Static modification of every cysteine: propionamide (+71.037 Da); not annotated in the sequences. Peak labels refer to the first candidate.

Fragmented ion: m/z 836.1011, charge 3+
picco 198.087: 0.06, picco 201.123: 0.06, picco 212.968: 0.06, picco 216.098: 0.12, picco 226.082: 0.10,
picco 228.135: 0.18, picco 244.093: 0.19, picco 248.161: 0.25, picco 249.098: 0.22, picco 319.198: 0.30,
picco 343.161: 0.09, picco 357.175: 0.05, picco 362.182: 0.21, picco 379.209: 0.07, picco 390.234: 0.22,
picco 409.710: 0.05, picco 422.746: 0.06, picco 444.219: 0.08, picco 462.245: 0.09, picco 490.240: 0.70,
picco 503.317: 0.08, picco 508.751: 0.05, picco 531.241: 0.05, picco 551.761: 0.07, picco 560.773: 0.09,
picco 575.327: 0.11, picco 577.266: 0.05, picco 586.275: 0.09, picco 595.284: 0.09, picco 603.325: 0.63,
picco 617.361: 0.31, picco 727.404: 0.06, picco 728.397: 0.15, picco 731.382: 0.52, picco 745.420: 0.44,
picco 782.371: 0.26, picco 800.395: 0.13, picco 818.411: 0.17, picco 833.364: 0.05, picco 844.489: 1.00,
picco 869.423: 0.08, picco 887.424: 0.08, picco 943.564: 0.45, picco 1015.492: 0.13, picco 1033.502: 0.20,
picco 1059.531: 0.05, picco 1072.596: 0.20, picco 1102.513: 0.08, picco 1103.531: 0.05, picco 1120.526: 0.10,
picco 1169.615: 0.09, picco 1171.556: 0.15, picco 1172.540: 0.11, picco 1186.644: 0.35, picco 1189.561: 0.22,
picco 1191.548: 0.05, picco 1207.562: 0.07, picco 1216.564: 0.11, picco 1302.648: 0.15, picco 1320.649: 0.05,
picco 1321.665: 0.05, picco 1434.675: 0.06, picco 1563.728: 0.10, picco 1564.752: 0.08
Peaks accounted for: 248.161: y2 +TK, 319.198: y3 +A, 390.234: y4 +A, 503.317: y5 +L, 617.361: y6 +N, 745.420: y7 +Q, 844.489: y8 +V, 422.746: y8++, 943.564: y9 +V, 1072.596: y10 +E, 1186.644: y11 +N, 249.098: b2 +[-17.0265]-QH, 362.182: b3 +L, 490.240: b4 +Q, 603.325: b5 +I, 731.382: b6 +Q, 818.411: b7 +S, 409.710: b7++, 1033.502: b9 +SQ, 1120.526: b10 +S, 560.773: b10++, 1207.562: b11 +S, 1320.649: b12 +L, 1434.675: b13 +N, 1563.728: b14 +E, 782.371: b14++, 727.404: y7-H2O, 728.397: y7-NH3, 1169.615: y11-NH3, 800.395: b7-H2O, 887.424: b8-H2O, 444.219: b8-H2O++, 1015.492: b9-H2O, 1102.513: b10-H2O, 551.761: b10-H2O++, 1189.561: b11-H2O, 595.284: b11-H2O++, 1302.648: b12-H2O, 462.245: a4, 575.327: a5, 198.087: QS-H2O internal, 201.123: SL internal, 216.098: QS internal, 226.082: NE-H2O internal, 228.135: LN internal, 244.093: NE internal, 343.161: NEV internal, 357.175: LNE internal, 379.209: HLQ internal
Shortlist:
* [-17.0265]-QHLQIQSSQSSLNEVVQNLAATK [near certain]
Chemical formula: C106H176N32O38 | Theoretical neutral mass: 2505.2823 Da | Cleavages seen: 19 of 22 | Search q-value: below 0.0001 | Precursor neutral mass: 2505.281 Da | Order taken from the database: Q1-H2, S8-Q9, T22-K23

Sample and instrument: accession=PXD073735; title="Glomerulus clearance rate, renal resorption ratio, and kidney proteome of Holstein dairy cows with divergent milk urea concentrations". Source species: Bos taurus. Experimental condition: strain: German Holstein; material: kidney cortex and medulla; medium: total mixed ration, 15% crude protein. Digestion: trypsin. The instrument in this experiment was Q Exactive HF.